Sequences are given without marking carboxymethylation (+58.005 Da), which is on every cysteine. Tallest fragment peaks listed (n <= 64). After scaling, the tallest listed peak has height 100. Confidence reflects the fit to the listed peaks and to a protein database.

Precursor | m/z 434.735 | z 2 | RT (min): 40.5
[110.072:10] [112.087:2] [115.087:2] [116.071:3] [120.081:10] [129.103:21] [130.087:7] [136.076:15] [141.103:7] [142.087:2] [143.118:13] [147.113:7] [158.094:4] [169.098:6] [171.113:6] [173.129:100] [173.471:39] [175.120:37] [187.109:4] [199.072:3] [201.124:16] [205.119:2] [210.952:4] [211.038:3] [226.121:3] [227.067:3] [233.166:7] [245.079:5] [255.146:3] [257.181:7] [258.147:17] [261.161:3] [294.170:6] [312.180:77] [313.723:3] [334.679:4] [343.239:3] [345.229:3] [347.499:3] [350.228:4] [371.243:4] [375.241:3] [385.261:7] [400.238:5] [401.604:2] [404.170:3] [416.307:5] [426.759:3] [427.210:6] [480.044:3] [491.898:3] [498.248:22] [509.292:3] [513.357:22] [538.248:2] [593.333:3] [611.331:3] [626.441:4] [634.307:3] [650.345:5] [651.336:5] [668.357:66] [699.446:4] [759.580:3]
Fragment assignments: a2 (173.129), y2 (312.180), y6 (668.357), y1 (175.120), y4 (498.248), b3 (258.147), b2 (201.124), int. LG-CO (143.118), immonium H (110.072), int. LG (171.113), y2-H2O (294.170), y3 (427.210), y6-NH3 (651.336), y6-H2O (650.345), y6++ (334.679), y1-NH3 (158.094), y5 (611.331), immonium R-NH3 (112.087)
First choice: SLGLADHR, high, 99%
Modifications: none; Molecular formula: C36H61N13O12; Monoisotopic mass: 867.4563 Da; Backbone bonds with an ion: 6 of 7; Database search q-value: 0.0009; Protein's organism: Homo sapiens; Precursor neutral mass: 867.455 Da; Termini: one end was not made by the enzyme; Stretches of unproven order: S1-L2

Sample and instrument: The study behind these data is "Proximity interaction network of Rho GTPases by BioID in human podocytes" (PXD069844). Biological source: Homo sapiens. Experimental condition: material: immortalized podocytes, streptavidin pulldown; treatment: BioID bait Rac1; genotype: nucleotide-free mutant. Digestion: trypsin. Analysis was carried out on Orbitrap Fusion.